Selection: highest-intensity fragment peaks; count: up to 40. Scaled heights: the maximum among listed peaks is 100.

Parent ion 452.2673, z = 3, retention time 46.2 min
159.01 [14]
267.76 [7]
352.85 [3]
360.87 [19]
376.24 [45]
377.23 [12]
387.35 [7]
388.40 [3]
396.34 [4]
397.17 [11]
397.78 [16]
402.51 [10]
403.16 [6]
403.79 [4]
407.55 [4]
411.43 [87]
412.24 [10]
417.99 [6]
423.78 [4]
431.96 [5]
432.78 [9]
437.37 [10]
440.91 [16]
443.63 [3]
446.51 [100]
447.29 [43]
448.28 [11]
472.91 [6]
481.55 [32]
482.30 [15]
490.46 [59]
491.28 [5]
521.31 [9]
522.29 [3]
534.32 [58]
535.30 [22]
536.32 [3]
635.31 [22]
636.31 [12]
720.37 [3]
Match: K(tmt)YNWSAK(tmt) (0.75) or (tmt)-KYNWSAK(tmt) (0.05)
Positional isomers that this scan does not fully resolve.
Measured neutral mass: 1353.780 Da
Assigned peaks (first sequence):
  376.24 y1
  447.29 y2
  534.32 y3
  267.76 y3^2
  720.37 y4
  360.87 y4^2
  417.99 y5^2
  521.31 b2
  635.31 b3
  411.43 b4^2
  490.46 b6^2
  446.51 parent-H2O^3
  159.01 imm. W
  377.23 y1 iso1
  448.28 y2 iso1
  522.29 b2 iso1
  535.30 y3 iso1
  636.31 b3 iso1

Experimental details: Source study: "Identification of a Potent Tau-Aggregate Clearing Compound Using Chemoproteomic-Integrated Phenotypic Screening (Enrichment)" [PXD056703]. The sample analysed here came from Homo sapiens. Sample conditions: strain: SH-SY5Y; material: cell lysate; extract: streptavidin enrichment of probe-labelled proteins. Digestion: trypsin. The instrument was Orbitrap Fusion Lumos, and the fragmentation method was CID. Fragment tolerance: 0.5 m/z.